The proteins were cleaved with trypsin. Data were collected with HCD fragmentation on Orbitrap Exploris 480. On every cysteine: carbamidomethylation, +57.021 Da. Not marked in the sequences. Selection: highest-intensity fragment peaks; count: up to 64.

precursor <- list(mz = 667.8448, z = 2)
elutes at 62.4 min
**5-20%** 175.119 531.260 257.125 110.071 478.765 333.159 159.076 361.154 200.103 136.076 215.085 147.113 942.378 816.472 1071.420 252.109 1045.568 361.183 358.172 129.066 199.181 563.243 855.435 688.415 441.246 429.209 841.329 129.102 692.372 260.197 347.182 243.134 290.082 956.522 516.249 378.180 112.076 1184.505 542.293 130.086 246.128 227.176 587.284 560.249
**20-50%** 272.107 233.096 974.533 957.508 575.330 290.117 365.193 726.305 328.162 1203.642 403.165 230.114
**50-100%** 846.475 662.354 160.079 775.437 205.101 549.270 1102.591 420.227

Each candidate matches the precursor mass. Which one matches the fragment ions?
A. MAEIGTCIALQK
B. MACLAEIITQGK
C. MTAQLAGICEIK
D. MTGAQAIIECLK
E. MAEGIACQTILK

Answer: D, MTGAQAIIECLK.

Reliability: 0.99
Explained peaks: y7 at 846.475 | y5 at 662.354 | y6 at 775.437 | a2 at 205.101 | y4 at 549.270 | y10 at 1102.591 | y3 at 420.227 | b3-H2O at 272.107 | b2 at 233.096 | y8 at 974.533 | y8-NH3 at 957.508 | b3 at 290.117 | int GAQA at 328.162 | y11 at 1203.642 | int IEC at 403.165 | int TGA at 230.114 | y4-H2O at 531.260 | int GAQ at 257.125 | y8-H2O^2+ at 478.765 | a4 at 333.159 | int TG at 159.076 | b4 at 361.154 | int AQ at 200.103 | b2-H2O at 215.085 | y1 at 147.113 | y9 at 1045.568 | int TGAQ at 358.172 | int GA at 129.066 | int II-CO at 199.181 | y1-H2O at 129.102 | y2 at 260.197 | int IE at 243.134 | int EC at 290.082 | y8-H2O at 956.522 | int IIEC at 516.249 | y1-NH3 at 130.086 | int II at 227.176 | b6 at 560.249